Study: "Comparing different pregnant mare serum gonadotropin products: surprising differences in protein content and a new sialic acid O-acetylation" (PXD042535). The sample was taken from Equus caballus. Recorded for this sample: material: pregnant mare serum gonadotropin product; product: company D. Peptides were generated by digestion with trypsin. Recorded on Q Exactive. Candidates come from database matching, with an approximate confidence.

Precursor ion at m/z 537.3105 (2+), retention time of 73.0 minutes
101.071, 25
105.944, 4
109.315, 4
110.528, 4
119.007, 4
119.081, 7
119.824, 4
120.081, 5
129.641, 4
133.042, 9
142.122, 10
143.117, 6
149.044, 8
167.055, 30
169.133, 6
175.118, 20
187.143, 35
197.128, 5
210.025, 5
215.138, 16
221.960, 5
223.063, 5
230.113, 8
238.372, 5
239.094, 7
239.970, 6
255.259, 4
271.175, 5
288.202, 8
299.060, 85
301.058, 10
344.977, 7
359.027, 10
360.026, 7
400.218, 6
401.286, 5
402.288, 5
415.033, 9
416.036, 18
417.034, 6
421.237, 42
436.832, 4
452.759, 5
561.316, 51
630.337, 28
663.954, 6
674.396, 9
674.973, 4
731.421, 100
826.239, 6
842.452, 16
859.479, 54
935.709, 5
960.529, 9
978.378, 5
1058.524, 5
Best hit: LTQGIC(cam)LLR
Confidence in the match: near certain, 99%
Also possible: none in contention
Theoretical neutral mass: 1072.6063 Da
Backbone bonds with an ion: 8 of 8
From protein: CD34 molecule (CD34, F6S1S0)
Residues: 181-189
Organism: Equus caballus
Observed mass: 1072.606 Da
Residues whose order the peaks leave open: none
Assigned peaks: y_1+ 175.12, y_2+ 288.20, y_3+ 401.29, y_4+ 561.32, y_5+ 674.40, y_6+ 731.42, y_7+ 859.48, y_8+ 960.53, b_2+ 215.14, b_4+ 400.22, y_2-NH3+ 271.18, y_7-NH3+ 842.45, b_2-H2O+ 197.13, a_2+ 187.14, int(TQ) 230.11, imm(Q) 101.07, imm(C(cam)) 133.04